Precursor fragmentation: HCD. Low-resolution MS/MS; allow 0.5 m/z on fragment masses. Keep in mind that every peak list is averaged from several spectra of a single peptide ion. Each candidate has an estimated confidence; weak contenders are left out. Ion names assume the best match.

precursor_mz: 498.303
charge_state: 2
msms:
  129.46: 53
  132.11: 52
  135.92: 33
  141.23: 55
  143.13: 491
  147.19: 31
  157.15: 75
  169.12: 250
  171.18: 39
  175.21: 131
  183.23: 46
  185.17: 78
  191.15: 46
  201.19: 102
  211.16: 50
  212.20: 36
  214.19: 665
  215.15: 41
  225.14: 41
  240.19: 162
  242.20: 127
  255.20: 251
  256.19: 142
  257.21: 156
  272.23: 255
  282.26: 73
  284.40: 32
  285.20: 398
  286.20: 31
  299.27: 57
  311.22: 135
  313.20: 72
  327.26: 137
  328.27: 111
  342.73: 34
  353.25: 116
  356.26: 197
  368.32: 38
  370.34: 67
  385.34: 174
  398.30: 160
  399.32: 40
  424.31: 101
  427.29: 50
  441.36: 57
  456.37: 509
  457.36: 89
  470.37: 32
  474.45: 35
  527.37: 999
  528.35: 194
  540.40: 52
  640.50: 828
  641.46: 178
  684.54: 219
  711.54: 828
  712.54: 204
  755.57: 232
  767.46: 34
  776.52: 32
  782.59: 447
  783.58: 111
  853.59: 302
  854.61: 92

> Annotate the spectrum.
b2 = 143.13 | y1-H2O = 157.15 | y1 = 175.21 | b3 = 214.19 | y2-NH3 = 255.20 | a4 = 257.21 | y2 = 272.23 | b4 = 285.20 | b5 = 356.26 | y3-NH3 = 368.32 | y3 = 385.34 | y9^2 = 427.29 | a6 = 441.36 | y4 = 456.37 | y4 13C = 457.36 | y5 = 527.37 | y5 13C = 528.35 | b7 = 540.40 | y6 = 640.50 | y6 13C = 641.46 | y7 = 711.54 | y7 13C = 712.54 | y8 = 782.59 | y8 13C = 783.58 | y9 = 853.59 | y9 13C = 854.61

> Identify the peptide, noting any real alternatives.
AAAAALAALPR (prob. 99%)

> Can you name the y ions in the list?
y1, y2, y3, y4, y5, y6, y7, y8 and y9.

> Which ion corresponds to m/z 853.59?
m/z 853.59 is due to y9, that is, the last 9 residues (AAALAALPR), charge 1+.